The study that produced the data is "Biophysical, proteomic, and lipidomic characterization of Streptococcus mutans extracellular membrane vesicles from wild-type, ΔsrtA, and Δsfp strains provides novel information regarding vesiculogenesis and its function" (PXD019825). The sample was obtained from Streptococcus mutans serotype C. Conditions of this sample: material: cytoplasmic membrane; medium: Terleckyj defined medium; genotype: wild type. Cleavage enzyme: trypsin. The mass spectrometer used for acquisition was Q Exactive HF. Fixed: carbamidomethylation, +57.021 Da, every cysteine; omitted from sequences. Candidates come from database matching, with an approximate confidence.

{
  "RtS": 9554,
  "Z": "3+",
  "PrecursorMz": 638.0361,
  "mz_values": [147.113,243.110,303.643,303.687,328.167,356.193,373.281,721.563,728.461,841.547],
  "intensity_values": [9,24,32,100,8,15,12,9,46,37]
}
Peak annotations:
- y1, 147.113
- b3-H2O, 328.167
- internal-INQ, 356.193
- y3, 373.281
- y6, 728.461
- y7, 841.547
Proposed sequence: MTLGQQIDALINQIILK, probability 90%
Modifications: none; Theoretical neutral mass: 1911.0863 Da; Error: +0.1 ppm; Intensity explained: 44%; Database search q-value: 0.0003; Protein match: Zinc-dependent MarR family transcriptional regulator (IGS65_008670, A0AAX1K2R6); Precursor neutral mass: 1911.086 Da